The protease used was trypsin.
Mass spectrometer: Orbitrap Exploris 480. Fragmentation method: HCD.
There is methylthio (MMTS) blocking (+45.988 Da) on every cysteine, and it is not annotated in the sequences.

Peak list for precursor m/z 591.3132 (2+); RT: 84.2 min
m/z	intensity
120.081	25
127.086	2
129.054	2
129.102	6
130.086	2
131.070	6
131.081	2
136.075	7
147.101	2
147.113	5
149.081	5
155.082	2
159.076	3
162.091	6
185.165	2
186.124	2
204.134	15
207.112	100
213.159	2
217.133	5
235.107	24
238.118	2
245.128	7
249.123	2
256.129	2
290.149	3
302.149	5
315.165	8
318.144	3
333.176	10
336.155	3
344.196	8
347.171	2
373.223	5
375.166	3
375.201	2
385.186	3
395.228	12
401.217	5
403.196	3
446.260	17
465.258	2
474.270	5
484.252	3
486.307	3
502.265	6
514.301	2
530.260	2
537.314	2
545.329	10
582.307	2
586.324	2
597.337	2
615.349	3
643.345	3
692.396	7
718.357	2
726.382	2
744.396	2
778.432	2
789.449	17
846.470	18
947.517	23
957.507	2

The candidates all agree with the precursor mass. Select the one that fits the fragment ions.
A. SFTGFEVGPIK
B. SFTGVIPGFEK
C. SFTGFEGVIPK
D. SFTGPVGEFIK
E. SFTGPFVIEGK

E.

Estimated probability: 99%
Ions assigned: a2 (207.112) | immonium F (120.081) | b2 (235.107) | y9 (947.517) | y8 (846.470) | y4 (446.260) | y7 (789.449) | y2 (204.134) | y7 2+ (395.228) | y5 (545.329) | y3 (333.176) | internal-PFV (344.196) | y3-H2O (315.165) | internal-PF (245.128) | y6 (692.396) | y1-H2O (129.102) | internal-PF-CO (217.133) | internal-GPFV (401.217) | internal-GPF (302.149) | y1 (147.113) | b4-H2O (375.166) | b3-H2O (318.144) | internal-TG (159.076) | internal-PFVIEG (643.345) | internal-FTGP (403.196) | b3 (336.155) | y9-H2O 2+ (465.258) | internal-VI-CO (185.165) | internal-GP (155.082) | internal-VI (213.159) | internal-TGP-H2O (238.118) | internal-FT (249.123) | internal-PFVIE (586.324) | b7-H2O (718.357) | y2-H2O (186.124) | p-H2O 2+ (582.307) | internal-GP-CO (127.086) | internal-TGP (256.129) | y1-NH3 (130.086) | internal-TG-CO (131.081)